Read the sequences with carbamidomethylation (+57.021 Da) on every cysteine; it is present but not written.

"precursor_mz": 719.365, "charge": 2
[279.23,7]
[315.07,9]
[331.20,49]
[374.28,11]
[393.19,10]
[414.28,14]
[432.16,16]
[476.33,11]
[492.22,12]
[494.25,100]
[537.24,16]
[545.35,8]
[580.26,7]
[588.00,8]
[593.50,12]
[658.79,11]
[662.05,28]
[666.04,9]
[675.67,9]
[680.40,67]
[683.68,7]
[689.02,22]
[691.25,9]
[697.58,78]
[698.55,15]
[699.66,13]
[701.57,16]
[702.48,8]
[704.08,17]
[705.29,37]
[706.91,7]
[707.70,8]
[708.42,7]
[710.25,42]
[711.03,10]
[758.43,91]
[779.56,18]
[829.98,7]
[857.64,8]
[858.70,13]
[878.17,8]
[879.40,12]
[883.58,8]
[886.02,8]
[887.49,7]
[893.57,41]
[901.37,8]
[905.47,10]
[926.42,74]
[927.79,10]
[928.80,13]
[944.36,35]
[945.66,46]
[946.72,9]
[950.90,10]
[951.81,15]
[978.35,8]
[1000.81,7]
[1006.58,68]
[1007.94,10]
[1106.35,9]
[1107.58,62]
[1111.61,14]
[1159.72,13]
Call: [Carbamyl]-SDSVLNVSVYPSK [very likely, 85%]; or something unlisted [long shot, 15%]
PTMs: carbamylation on the N-terminus
Formula: C62H100N16O23
Theoretical neutral mass: 1436.7147 Da
Explained intensity: 52%
Backbone bonds with an ion: 7 of 12
Protein: Cell wall-associated protease (wprA, P54423)
Protein positions: 81-93
Observed mass: 1436.715 Da
Annotated peaks: y3 at 331.20 | y4 at 494.25 | y5 at 593.50 | y6 at 680.40 | y7 at 779.56 | y8 at 893.57 | y9 at 1006.58 | b4 at 432.16 | b5 at 545.35 | b7 at 758.43 | b9 at 944.36 | b10 at 1107.58 | b3-H2O at 315.07 | b4-H2O at 414.28 | b9-H2O at 926.42 | p-H2O^2+ at 710.25

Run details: This one is from Bacillus subtilis subsp. subtilis str. 168. Conditions of this sample: strain: 168 trp+; material: cells; extract: Lys-C digest; method: LTQ Orbitrap Elite, CID. Dissociation method: CID. Fragment masses are of low resolution, good to about 0.5 m/z.